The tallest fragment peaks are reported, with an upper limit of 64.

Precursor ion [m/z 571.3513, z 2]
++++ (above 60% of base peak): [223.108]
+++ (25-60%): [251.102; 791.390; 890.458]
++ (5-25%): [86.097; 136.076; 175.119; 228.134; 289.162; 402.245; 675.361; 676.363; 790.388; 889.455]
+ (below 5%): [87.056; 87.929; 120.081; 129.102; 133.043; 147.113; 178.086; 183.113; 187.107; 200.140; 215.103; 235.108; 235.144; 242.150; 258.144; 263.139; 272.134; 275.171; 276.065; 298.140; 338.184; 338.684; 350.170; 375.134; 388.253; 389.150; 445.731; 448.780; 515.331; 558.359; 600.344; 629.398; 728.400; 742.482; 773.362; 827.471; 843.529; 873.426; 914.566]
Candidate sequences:
1. AGVATLAAVIQK (0.90)
Monoisotopic mass: 1140.6867 Da
Error: +1.2 ppm
Matched intensity: 9%
Observed mass: 1140.688 Da
Cleavage: one end was not made by the enzyme
Order not fixed by the main ion series: A1-V3, A8-V9
Assigned peaks: 86.097 imm. L/I | 129.102 y1-H2O | 147.113 y1 | 200.140 a3 | 228.134 b3 | 258.144 y2-NH3 | 275.171 y2 | 388.253 y3 | 448.780 y9-H2O(2+) | 558.359 y5 | 629.398 y6 | 742.482 y7 | 843.529 y8 | 914.566 y9

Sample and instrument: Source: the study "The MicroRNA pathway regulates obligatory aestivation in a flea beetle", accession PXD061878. Organism(s): Psylliodes chrysocephalus. Recorded for this sample: material: whole body, adult females (pool of 4). enzyme=trypsin. The instrument in this experiment was Q Exactive; ions were fragmented by HCD.